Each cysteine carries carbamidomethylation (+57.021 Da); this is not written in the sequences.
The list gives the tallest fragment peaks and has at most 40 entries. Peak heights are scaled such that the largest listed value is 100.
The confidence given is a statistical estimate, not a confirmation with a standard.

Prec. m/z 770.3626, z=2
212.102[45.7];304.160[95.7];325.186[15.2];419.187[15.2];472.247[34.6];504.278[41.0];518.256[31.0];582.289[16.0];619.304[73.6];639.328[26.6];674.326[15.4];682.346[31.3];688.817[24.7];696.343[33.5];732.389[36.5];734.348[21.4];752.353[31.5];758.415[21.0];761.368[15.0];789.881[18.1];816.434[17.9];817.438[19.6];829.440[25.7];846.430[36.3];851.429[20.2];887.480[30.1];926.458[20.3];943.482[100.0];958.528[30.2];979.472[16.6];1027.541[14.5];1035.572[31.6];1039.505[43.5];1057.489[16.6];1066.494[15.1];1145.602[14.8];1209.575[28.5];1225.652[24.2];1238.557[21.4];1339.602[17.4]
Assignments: {"979.472": "y9", "1238.557": "y12 +GDS", "1339.602": "y13 +T"}
Proposed sequence: VTTGDSGAFEDALEK
Confidence in the match: 90%
Modifications: none
Formula: C65H102N16O27
Calculated mass: 1538.7100 Da
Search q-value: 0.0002
From protein: Carotenoid isomerase (CRTISO1, B7FXV4)
Protein positions: 186-200
Species: Phaeodactylum tricornutum
Order not shown by the fragments: V1-T2, G4-S6, G7-K15

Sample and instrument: Organism: Phaeodactylum tricornutum. Sample conditions: material: cells. The protease here was trypsin. Data were collected on Q Exactive Plus.